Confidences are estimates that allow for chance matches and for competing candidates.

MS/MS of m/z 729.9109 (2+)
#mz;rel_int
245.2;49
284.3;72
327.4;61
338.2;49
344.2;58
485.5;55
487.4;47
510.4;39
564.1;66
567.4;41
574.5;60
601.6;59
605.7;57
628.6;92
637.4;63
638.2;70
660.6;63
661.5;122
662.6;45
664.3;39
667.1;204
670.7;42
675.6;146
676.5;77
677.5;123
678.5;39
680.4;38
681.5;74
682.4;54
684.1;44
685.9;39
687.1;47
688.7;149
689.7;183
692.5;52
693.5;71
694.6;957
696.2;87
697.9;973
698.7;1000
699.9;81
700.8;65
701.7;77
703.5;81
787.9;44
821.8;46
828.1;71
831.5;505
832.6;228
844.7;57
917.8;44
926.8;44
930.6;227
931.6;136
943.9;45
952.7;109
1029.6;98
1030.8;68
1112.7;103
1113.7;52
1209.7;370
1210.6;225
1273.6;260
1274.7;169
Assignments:
y4: 487.4
y5: 574.5
y6: 661.5
y8: 831.5
y9: 930.6
y10: 1029.6
y12: 1273.6
y12²⁺: 637.4
b5: 628.6
y6+i: 662.6
y8+i: 832.6
y9+i: 931.6
y10+i: 1030.8
y12+i: 1274.7
Putative IDs: {"[Carbamidomethyl]-KPM[Oxidation]VVLGSSALQR": 0.35}
Measured neutral mass: 1457.807 Da

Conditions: Organism(s): Mus musculus. The study maps proteins that bind the cardiac ryanodine receptor RyR2 in mouse ventricles and asks how phosphorylation at serine 2814 changes these interactions. Wild-type ventricular lysates were pulled down with anti-RyR2 antibody, IgG isotype control or beads only. Parallel anti-RyR2 pull-downs were done from wild-type, S2814A (non-phosphorylatable) and S2814D (phosphomimetic) knock-in mice. Protease for the digest: trypsin. Peptides were fragmented with CID and the spectra were recorded on LTQ Orbitrap Discovery. Fragment tolerance: 0.5 m/z.